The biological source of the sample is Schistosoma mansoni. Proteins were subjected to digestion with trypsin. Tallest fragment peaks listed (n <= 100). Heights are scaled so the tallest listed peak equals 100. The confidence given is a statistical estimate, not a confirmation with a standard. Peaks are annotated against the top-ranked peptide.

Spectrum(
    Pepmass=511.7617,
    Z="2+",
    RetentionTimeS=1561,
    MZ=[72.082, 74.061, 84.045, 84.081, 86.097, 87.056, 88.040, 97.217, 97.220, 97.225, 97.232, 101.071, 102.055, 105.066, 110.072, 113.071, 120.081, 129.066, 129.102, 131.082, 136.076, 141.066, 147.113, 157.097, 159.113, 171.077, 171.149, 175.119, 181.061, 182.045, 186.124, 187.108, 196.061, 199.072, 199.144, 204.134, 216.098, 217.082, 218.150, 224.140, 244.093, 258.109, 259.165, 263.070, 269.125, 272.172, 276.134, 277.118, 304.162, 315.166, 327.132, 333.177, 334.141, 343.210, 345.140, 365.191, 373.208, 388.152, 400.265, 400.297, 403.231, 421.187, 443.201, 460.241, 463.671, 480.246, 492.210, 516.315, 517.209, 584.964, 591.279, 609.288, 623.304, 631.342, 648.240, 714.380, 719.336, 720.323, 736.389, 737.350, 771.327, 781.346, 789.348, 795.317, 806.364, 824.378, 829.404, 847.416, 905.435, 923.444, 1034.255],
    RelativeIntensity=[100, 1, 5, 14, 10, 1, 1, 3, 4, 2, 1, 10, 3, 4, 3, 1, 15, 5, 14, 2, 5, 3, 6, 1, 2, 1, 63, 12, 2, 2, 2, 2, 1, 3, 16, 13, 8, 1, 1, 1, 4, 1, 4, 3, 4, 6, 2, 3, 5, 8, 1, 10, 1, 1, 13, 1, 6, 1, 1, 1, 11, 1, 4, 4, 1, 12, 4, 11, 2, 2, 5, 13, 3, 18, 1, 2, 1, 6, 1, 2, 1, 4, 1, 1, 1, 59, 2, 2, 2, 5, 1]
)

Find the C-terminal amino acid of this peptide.
Lysine, i.e. K.

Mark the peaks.
y1 +K at 147.113 | y2 +G at 204.134 | y3 +E at 333.177 | y4 +F at 480.246 | y5 +E at 609.288 | y6 +Q at 737.350 | y7 +S at 824.378 | y8 +V at 923.444 | b2 +VV at 199.144 | y1-H2O at 129.102 | y2-H2O at 186.124 | y2-NH3 at 187.108 | y3-H2O at 315.166 | y5-H2O at 591.279 | y6-H2O at 719.336 | y6-NH3 at 720.323 | y7-H2O at 806.364 | y8-H2O at 905.435 | a2 at 171.149 | int(SQ) at 216.098 | int(QE) at 258.109 | int(EF) at 277.118 | int(SQE-H2O) at 327.132 | int(FEG) at 334.141 | int(SQE) at 345.140 | int(SQEF) at 492.210 | immonium V at 72.082 | immonium E-H2O at 84.045 | immonium K-NH3 at 84.081 | immonium Q at 101.071 | immonium E at 102.055 | immonium F at 120.081

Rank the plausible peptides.
VVSQEFEGK
Estimated confidence: 0.99